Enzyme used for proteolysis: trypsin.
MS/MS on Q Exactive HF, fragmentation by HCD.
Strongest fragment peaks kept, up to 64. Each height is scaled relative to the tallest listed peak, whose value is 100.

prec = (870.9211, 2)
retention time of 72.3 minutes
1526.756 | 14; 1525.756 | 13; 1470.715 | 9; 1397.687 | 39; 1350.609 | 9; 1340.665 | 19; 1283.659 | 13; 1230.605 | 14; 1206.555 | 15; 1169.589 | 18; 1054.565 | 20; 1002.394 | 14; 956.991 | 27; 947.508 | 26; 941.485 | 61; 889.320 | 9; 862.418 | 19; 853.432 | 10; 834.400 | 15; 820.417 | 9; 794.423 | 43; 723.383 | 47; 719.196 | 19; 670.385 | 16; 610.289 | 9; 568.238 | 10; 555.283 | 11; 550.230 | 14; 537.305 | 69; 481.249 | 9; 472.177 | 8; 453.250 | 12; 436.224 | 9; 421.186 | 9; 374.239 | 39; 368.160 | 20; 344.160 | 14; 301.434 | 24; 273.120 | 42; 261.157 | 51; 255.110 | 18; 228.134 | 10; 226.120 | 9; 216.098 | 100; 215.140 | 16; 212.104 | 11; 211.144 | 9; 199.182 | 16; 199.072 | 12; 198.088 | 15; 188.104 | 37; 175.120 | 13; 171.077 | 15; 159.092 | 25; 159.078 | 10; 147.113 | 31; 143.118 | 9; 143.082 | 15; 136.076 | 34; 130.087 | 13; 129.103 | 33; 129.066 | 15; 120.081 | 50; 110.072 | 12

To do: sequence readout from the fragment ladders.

The neutral mass is 1739.828 Da for the 2+ precursor at m/z 870.9211.

With water plus a proton (19.018) as the starting point, the y ladder from the C-terminus reads:
y1 147.113: +128.095 = K
y2 261.157: +114.044 = N
y3 374.239: +113.082 = L/I
y4 537.305: +163.066 = Y
y5 723.383: +186.078 = W
y6 794.423: +71.040 = A
y7 941.485: +147.062 = F
y8 1054.565: +113.080 = L/I
y9 1169.589: +115.024 = D
y11 1340.665: +171.076 = a gap that fits G + N (order open)
y12 1397.687: +57.022 = G
y? 1525.756: +128.069 = a gap that fits Q, or A + G (order open)
Taking the last y ion from MH+ leaves 215.08 = a gap that fits N + T, or Q + S (order open)

b series (read from the N-terminus; start 1.007, a proton):
b2 216.098: +215.091 = a gap that fits N + T, or Q + S (order open)
b3 273.120: +57.022 = G
b4 344.160: +71.040 = A

What the steps support is [215.091]GAG[171.076]DLFAWYLNK; they leave the rest open. I and L are not distinguished.

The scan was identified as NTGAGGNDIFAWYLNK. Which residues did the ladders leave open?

Gap 215.091 -> NT (215.091)
Gap 171.076 -> GN (171.064)
Peptide mass: 1739.827 Da (calculated).

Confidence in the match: confident
Fragment matches: [(120.08, "immonium F"), (129.07, "internal GA"), (129.10, "y1-H2O"), (130.09, "y1-NH3"), (136.08, "immonium Y"), (147.11, "y1"), (159.08, "internal TG"), (159.09, "immonium W"), (188.10, "a2"), (198.09, "b2-H2O"), (199.07, "b2-NH3"), (216.10, "b2"), (228.13, "internal LN"), (255.11, "b3-H2O"), (261.16, "y2"), (273.12, "b3"), (344.16, "b4"), (374.24, "y3"), (421.19, "internal AWY"), (537.31, "y4"), (723.38, "y5"), (794.42, "y6"), (862.42, "parent-NH3++"), (941.49, "y7"), (1054.57, "y8"), (1169.59, "y9"), (1283.66, "y10"), (1340.67, "y11"), (1397.69, "y12"), (1525.76, "y14"), (1526.76, "y14 iso1")]